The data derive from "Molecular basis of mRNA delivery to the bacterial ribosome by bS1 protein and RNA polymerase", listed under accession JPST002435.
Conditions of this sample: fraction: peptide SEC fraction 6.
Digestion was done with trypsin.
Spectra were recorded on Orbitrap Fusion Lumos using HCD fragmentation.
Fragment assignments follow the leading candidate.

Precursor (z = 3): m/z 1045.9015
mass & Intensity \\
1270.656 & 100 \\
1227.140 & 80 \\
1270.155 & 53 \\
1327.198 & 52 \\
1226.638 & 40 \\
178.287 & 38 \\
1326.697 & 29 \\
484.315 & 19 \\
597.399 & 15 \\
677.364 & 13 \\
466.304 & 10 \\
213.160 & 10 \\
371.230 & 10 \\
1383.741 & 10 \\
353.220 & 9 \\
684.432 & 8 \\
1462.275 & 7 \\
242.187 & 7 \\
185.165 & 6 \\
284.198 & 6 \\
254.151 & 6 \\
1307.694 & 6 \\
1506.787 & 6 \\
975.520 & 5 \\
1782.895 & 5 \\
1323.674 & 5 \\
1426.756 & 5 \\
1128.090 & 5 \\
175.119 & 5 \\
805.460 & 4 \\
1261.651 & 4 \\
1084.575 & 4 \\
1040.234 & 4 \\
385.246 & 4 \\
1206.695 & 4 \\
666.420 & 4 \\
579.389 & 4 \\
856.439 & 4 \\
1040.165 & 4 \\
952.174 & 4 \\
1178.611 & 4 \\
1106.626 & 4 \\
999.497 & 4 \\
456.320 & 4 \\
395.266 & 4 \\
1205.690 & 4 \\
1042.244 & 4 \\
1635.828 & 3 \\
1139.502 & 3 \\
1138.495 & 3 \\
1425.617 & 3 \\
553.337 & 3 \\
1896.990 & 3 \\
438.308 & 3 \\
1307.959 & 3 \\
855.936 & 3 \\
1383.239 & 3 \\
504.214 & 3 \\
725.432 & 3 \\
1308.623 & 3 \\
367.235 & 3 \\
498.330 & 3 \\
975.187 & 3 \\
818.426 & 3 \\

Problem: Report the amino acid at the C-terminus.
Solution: R (arginine).

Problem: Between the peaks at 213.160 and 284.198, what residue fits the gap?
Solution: The residue matching the gap of 71.038 is alanine (A), residue mass 71.037.

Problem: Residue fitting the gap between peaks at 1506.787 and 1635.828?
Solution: A residue mass of 129.043, that of glutamate (E), matches the observed gap of 129.041.

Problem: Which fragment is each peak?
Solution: y1 (175.119) | y5 (677.364) | y6 (805.460) | y9 (1106.626) | y10 (1205.690) | y13 (1506.787) | y14 (1635.828) | y14^2 (818.426) | y15 (1782.895) | y22^2 (1226.638) | y23^2 (1270.155) | y24^2 (1326.697) | y25^2 (1383.239) | y26^2 (1426.756) | y27^2 (1462.275) | y27^3 (975.187) | b2 (213.160) | b3 (284.198) | b4 (371.230) | b5 (484.315) | b6 (597.399) | b7 (684.432) | y23-NH3^2 (1261.651) | b4-H2O (353.220) | b5-H2O (466.304) | b6-H2O (579.389) | b7-H2O (666.420) | a2 (185.165) | a5 (456.320) | prec-NH3^3 (1040.234) | int. LK (242.187) | int. ASLI (385.246) | y27^3 13C (975.520) | y10 13C (1206.695) | y22^2 13C (1227.140) | y23^2 13C (1270.656) | y24^2 13C (1327.198)

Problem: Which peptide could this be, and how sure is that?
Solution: IVASLISPTSGTLLFEGEDVSTLKPEIYR, probability 99%